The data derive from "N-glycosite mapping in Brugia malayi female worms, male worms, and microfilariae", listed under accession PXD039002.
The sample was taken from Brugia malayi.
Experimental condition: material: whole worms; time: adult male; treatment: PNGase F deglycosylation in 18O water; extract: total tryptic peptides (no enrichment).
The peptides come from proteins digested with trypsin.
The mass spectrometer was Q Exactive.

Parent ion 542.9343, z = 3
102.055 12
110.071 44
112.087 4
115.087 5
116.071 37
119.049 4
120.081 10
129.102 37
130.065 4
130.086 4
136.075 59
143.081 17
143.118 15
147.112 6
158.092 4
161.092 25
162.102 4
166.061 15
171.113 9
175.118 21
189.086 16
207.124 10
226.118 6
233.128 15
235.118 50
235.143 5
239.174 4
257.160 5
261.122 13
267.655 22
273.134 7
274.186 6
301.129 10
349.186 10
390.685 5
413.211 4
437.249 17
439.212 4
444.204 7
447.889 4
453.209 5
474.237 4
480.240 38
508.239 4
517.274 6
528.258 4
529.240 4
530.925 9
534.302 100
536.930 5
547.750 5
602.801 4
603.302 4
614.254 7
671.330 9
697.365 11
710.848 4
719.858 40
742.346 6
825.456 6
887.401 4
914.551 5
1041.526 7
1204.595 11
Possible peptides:
#1 STPHYTDKYPYVR (0.99)
Chemical formula: C75H107N19O22
Matched intensity: 70%
Bonds covered: 10 of 12
Protein: Bm2291 (Bm2291, A0A0H5SDM0)
Location: 95-107
Taxon: Brugia malayi
Neutral mass: 1625.781 Da
Residues whose order the peaks leave open: S1-T2, T6-D7
Labelled peaks:
m/z 110.07: imm H
m/z 112.09: imm R-NH3
m/z 136.08: imm Y
m/z 158.09: y1-NH3
m/z 161.09: a2
m/z 175.12: y1
m/z 189.09: b2
m/z 207.12: int PH-CO
m/z 233.13: int YP-CO
m/z 235.12: int PH
m/z 257.16: y2-NH3
m/z 261.12: int YP
m/z 267.66: y4^2+
m/z 273.13: int HY-CO
m/z 274.19: y2
m/z 301.13: int HY
m/z 349.19: y5^2+
m/z 437.25: y3
m/z 447.89: y10^3+
m/z 480.24: y11^3+
m/z 508.24: int YTDK
m/z 517.27: y4-NH3
m/z 534.30: y4
m/z 536.93: precursor-H2O^3+
m/z 602.80: y9^2+
m/z 603.30: y9^2+ isotope
m/z 614.25: int PHYTD
m/z 671.33: y10^2+
m/z 697.37: y5
m/z 710.85: y11-H2O^2+
m/z 719.86: y11^2+
m/z 742.35: int PHYTDK
m/z 825.46: y6
m/z 1041.53: y8
m/z 1204.60: y9